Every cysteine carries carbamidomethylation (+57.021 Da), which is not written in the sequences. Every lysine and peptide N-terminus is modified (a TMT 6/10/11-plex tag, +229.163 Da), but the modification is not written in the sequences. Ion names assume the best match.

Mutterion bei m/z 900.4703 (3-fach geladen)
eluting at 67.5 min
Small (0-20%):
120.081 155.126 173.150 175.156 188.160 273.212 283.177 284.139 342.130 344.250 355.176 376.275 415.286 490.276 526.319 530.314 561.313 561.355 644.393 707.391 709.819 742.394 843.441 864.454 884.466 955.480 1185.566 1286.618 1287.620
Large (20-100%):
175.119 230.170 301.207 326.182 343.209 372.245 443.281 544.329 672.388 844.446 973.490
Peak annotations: 175.12 (y1 +R); 343.21 (y3 +PA); 490.28 (y4 +F); 561.31 (y5 +A); 844.45 (y7 +PW); 973.49 (y8 +E); 1185.57 (y10 +PD); 1286.62 (y11 +T); 301.21 (b1 +A); 372.25 (b2 +A); 443.28 (b3 +A); 544.33 (b4 +T); 672.39 (b5 +Q); 884.47 (b7 +PD); 707.39 (b10^2 +GKD); 326.18 (y3-NH3); 955.48 (y8-H2O); 526.32 (b4-H2O); 273.21 (a1); 344.25 (a2); 415.29 (a3); 644.39 (a5); 284.14 (int(PW)); 342.13 (int(PDE)); 355.18 (int(PWA)); 530.31 (int(DGK)); 742.39 (int(PDGKD)); 843.44 (int(PDGKDT)); 120.08 (imm(F)); 230.17 (tag ion); 1287.62 (y11 13C)
Putative IDs:
* AAATQPDGKDTPDEPWAFPAR	0.99
Mods: only the fixed ones | Calculated monoisotopic mass: 2698.3757 Da | From protein: Staphylococcal nuclease domain-containing protein 1 (Snd1, Q78PY7) | Stretches of unproven order: P6-D7, G8-D10, P12-D13, P15-W16, P19-A20

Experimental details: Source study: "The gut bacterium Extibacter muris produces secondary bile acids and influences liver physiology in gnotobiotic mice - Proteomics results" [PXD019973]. The sample analysed here came from Mus musculus. Experimental condition: material: liver. Proteins were cut into peptides with trypsin. Run on Q Exactive HF.